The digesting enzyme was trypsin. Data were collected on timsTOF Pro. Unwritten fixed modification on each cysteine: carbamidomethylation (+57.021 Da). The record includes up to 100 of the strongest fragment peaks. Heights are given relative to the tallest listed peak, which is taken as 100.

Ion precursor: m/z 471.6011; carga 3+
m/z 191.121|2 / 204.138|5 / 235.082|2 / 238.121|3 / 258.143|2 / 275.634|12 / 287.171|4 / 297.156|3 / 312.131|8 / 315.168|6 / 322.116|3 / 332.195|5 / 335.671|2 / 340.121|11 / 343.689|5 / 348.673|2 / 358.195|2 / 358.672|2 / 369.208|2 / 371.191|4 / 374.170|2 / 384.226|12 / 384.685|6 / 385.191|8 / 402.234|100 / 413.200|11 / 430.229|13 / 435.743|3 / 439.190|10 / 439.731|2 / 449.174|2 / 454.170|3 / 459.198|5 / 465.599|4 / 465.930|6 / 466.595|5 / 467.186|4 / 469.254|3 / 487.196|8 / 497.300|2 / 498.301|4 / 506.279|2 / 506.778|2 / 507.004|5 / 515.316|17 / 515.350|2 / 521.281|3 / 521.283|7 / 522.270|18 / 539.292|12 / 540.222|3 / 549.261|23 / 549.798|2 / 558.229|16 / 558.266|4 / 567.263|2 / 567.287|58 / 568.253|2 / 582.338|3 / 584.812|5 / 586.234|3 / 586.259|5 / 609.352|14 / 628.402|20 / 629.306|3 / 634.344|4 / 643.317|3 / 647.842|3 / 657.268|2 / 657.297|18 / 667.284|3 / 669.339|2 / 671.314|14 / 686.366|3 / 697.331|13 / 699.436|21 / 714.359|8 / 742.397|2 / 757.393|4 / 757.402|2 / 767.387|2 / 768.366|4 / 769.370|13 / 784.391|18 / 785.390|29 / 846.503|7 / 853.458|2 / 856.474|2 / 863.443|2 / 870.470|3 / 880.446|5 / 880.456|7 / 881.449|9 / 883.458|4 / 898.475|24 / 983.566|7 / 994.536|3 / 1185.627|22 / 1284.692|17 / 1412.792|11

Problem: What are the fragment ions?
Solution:
204.138  y2
275.634  b5-NH3²⁺
287.171  y3-H2O
322.116  internal SDH-H2O
332.195  internal FAI
340.121  internal SDH
348.673  b6-H2O²⁺
384.226  y4-H2O
384.685  b7-NH3²⁺
402.234  y4
413.200  b4-NH3
430.229  b4
439.190  internal VSDH
465.599  precursor-H2O³⁺
465.930  precursor-NH3³⁺
469.254  internal HFAI
487.196  internal SDHF
497.300  y5-H2O
498.301  y5-NH3
506.279  b9²⁺
515.316  y5
539.292  a5
549.798  y10²⁺
567.287  b5
584.812  y11-NH3²⁺
628.402  y6
634.344  y12-NH3²⁺
697.331  b6-NH3
699.436  y7
714.359  b6
757.393  a7
767.387  b7-H2O
768.366  b7-NH3
785.390  b7
846.503  y8
880.456  b8-H2O
881.449  b8-NH3
898.475  b8
983.566  y9
994.536  b9-NH3
1185.627  y11
1284.692  y12
1412.792  precursor

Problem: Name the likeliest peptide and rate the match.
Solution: KVSDHFAIIPTGK
Match confidence: confident, 99%